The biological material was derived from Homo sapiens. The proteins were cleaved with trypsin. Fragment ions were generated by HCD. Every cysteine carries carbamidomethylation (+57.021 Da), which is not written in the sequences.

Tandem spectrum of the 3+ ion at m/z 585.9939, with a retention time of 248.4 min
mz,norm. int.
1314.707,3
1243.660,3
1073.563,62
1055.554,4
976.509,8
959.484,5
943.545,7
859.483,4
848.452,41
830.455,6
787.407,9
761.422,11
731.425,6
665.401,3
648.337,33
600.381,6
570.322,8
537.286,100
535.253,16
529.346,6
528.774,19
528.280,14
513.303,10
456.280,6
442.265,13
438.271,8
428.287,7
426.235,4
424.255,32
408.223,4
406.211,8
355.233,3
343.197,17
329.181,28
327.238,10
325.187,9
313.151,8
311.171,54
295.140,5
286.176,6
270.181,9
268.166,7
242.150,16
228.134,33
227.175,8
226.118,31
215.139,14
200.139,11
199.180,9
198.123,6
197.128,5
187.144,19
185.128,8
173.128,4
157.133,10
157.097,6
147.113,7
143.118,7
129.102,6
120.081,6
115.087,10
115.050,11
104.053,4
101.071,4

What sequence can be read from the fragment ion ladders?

The precursor appears at m/z 585.9939 with charge 3+; its neutral mass is 1754.960 Da.

y series, read from the C-terminus, beginning at water plus a proton (19.018):
y1 147.113: +128.095 = K
y3 406.211: +259.098 = a gap that may be C(+57.02) + V, or M + Q (this step gives no order)
y4 535.253: +129.042 = E
y5 648.337: +113.084 = L/I
y6 761.422: +113.085 = L/I
y7 848.452: +87.030 = S
y8 976.509: +128.057 = Q
y9 1073.563: +97.054 = P
y11 1243.660: +170.097 = a gap that may be A + V, or G + L/I (this step gives no order)
y12 1314.707: +71.047 = A
Subtract the last y ion from the whole peptide (MH+): 441.26 = an open gap

For the b series, read from the N-terminus and start from a proton (1.007):
b(n) 115.050: +114.043 = a gap consistent with N, or G + G
b(n) 228.134: +113.084 = L/I
b(n) 329.181: +101.047 = T
b(n) 442.265: +113.084 = L/I
b(n) 513.303: +71.038 = A
b(n) 570.322: +57.019 = G

Across the two ladders, b 570.322 to the complement of y 1073.563: 113.09 = L/I

That gives (114.043 Da)LTLAGLPQSLLE(259.098 Da)K; these steps do not settle the rest. L = Leu or Ile.

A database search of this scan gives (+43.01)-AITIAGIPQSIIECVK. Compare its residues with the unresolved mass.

(+43.01)-A weighs 114.043, for the gap of 114.043.
C(+57.02)V weighs 259.099, for the gap of 259.098.
The peptide's calculated mass is 1754.960 Da.

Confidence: near certain, 99%
Peaks accounted for: 147.113 (y1); 406.211 (y3); 535.253 (y4); 648.337 (y5); 761.422 (y6); 848.452 (y7); 976.509 (y8); 1073.563 (y9); 537.286 (y9(2+)); 1243.660 (y11); 1314.707 (y12); 115.050 (b1); 228.134 (b2); 329.181 (b3); 442.265 (b4); 513.303 (b5); 570.322 (b6); 129.102 (y1-18); 959.484 (y8-17); 1055.554 (y9-18); 528.280 (y9-18(2+)); 528.774 (y9-17(2+)); 311.171 (b3-18); 424.255 (b4-18); 665.401 (b7-18); 200.139 (a2); 157.133 (internal IA-28); 185.128 (internal IA); 187.144 (internal IT-28); 197.128 (internal IT-18); 198.123 (internal PQ-28); 199.180 (internal II-28); 215.139 (internal IT); 226.118 (internal PQ); 227.175 (internal II); 242.150 (internal IAG); 268.166 (internal GIP); 286.176 (internal TIA); 295.140 (internal PQS-18); 313.151 (internal PQS); 343.197 (internal TIAG); 355.233 (internal IAGI); 426.235 (internal IPQS); 101.071 (immonium Q)